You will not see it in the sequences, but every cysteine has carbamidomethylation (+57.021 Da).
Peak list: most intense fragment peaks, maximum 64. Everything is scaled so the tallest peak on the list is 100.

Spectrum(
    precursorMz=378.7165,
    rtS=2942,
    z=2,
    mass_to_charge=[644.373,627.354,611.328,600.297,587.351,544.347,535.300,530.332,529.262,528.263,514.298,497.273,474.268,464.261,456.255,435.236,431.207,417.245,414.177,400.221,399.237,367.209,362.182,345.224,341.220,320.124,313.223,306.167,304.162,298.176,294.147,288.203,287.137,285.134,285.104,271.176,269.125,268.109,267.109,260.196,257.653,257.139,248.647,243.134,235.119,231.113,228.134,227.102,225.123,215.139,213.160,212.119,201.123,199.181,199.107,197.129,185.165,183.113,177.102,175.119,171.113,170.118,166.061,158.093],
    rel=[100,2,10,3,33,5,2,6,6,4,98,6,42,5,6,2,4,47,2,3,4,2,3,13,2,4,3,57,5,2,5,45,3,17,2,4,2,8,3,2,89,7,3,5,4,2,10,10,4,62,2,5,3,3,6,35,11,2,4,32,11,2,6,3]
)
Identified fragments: no assignments
Matches: none found

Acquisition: organism=Aquifex aeolicus. The sample: strain: VF5; material: cells; medium: SME mineral medium with thiosulfate under H2/CO2; time: late exponential phase; extract: total protein extract (5% SDS), S-Trap digestion. Digestion: trypsin. Fragmentation by HCD; spectra measured on Q Exactive.